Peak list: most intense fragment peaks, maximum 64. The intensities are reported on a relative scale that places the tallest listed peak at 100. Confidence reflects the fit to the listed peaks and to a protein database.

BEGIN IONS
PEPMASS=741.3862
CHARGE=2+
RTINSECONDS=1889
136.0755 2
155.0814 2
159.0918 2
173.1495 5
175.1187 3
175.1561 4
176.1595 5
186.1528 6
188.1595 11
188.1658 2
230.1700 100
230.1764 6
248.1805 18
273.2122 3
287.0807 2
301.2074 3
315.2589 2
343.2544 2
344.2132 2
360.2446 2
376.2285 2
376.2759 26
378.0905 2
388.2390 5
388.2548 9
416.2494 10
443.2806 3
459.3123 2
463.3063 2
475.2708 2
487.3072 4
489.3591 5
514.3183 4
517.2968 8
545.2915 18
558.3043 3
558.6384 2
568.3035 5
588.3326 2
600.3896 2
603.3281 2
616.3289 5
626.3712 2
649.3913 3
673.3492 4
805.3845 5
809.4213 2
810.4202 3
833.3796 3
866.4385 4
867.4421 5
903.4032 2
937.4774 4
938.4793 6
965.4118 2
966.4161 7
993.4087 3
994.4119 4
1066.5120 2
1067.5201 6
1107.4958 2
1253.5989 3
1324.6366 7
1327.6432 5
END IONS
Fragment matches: y1 (376.28), y2 (489.36), y3 (649.39), y4 (809.42), y5 (866.44), y6 (937.48), y7 (1066.51), b1 (416.25), b2 (545.29), b3 (616.33), b4 (673.35), b5 (833.38), b6 (993.41), a1 (388.25), a2 (517.30), a3 (588.33), a5 (805.38), a6 (965.41), internal-GC(cam)C(cam) (378.09), W immonium (159.09), cleaved tag (230.17)
Proposed sequence: (tmt)-WEAGC(cam)C(cam)LK(tmt)
Conf.: 0.99
Modifications: a TMT 6/10/11-plex tag on the N-terminus, carbamidomethylation on C5, carbamidomethylation on C6 and a TMT 6/10/11-plex tag on K8
Molecular formula: C59[13C]8H106N14[15N]2O17S2
Calculated mass: 1480.7572 Da
Share of listed intensity explained: 56%
Cleavages seen: 7 of 7
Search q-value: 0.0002
Precursor neutral mass: 1480.758 Da

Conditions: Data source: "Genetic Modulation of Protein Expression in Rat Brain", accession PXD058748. The sample under study is from Rattus norvegicus. Brain proteomes of two parental rat strains and 29 HXB/BXH recombinant inbred strains were profiled by TMT-based proteomics to map genetic regulation of protein expression. Runs are fractions of pooled TMT-labelled samples, so individual strains are mixed within each run. Recorded for this sample: material: whole brain. The digestion used trypsin. Spectra from Orbitrap Fusion, fragmentation method HCD.